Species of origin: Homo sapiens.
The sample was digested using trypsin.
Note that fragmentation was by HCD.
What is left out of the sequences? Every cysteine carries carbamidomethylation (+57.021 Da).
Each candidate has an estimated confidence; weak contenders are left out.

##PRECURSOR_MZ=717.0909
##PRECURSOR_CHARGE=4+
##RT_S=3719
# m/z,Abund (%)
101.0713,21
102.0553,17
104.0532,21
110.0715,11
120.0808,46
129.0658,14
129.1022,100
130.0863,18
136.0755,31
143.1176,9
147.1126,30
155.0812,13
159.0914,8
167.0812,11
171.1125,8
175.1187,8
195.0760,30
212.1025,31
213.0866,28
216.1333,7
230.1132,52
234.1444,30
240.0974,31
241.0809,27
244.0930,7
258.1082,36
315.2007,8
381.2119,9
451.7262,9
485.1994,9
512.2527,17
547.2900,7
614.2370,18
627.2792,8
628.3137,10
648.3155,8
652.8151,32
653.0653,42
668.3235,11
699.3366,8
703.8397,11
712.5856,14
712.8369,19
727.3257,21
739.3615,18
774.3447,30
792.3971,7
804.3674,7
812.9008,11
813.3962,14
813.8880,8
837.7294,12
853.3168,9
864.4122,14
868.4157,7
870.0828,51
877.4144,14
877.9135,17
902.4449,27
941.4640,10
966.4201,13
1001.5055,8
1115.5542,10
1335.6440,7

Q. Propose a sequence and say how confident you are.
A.
1. QEPGSNEEIKEFAAGYNVKFDMFSK - firm

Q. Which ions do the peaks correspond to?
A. 147.1126 is y1+ | 234.1444 is y2+ | 381.2119 is y3+ | 512.2527 is y4+ | 627.2792 is y5+ | 774.3447 is y6+ | 902.4449 is y7+ | 451.7262 is y7++ | 1001.5055 is y8+ | 1115.5542 is y9+ | 1335.6440 is y11+ | 668.3235 is y11++ | 703.8397 is y12++ | 739.3615 is y13++ | 812.9008 is y14++ | 877.4144 is y15++ | 941.4640 is y16++ | 837.7294 is y22+++ | 870.0828 is y23+++ | 652.8151 is y23++++ | 258.1082 is b2+ | 129.1022 is y1-H2O+ | 130.0863 is y1-NH3+ | 216.1333 is y2-H2O+ | 868.4157 is y15-H2O++ | 240.0974 is b2-H2O+ | 241.0809 is b2-NH3+ | 966.4201 is b9-H2O+ | 101.0713 is a1+ | 230.1132 is a2+ | 712.5856 is parent-H2O++++ | 712.8369 is parent-NH3++++ | 129.0658 is int AG | 155.0812 is int PG | 244.0930 is int NE | 485.1994 is int PGSNE | 614.2370 is int PGSNEE | 102.0553 is imm. E | 104.0532 is imm. M | 120.0808 is imm. F | 136.0755 is imm. Y | 653.0653 is y23++++ M+1 | 813.3962 is y14++ M+1 | 877.9135 is y15++ M+1